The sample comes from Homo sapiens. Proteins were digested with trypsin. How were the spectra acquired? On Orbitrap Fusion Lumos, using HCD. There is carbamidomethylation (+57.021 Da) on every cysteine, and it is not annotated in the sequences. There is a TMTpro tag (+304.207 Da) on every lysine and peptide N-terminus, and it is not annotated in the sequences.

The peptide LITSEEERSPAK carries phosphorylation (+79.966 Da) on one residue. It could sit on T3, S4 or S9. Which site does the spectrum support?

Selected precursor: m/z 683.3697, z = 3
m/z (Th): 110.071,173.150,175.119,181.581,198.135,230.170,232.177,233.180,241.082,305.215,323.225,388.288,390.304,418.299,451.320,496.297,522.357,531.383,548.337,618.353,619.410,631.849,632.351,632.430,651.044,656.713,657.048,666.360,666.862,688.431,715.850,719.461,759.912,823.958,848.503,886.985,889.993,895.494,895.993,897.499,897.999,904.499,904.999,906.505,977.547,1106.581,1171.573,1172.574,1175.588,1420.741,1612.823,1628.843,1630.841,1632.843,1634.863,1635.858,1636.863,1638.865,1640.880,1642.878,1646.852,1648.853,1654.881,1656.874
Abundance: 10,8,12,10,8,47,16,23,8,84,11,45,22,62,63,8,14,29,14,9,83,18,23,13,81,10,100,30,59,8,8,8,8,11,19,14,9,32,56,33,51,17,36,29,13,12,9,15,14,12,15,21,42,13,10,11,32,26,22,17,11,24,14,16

The site of modification is S9; the peptide is LITSEEERS(ph)PAK. The modification must be on S9, not on S4, to fit b_8^2 at 631.849, b_5 at 848.503 and b_6 at 977.547. Placement on S9 fits b_8^2 at 631.849, b_3 at 632.430 and b_5 at 848.503; placement on T3 does not.

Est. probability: 99%
Interpreted peaks:
305.22,tag ion
390.30,a_1
418.30,b_1
451.32,y_1
522.36,y_2
531.38,b_2
619.41,y_3
631.85,b_8^2
632.35,b_8^2 iso1
632.43,b_3
666.36,b_9-98^2
688.43,y_4-98
719.46,b_4
848.50,b_5
977.55,b_6
1106.58,b_7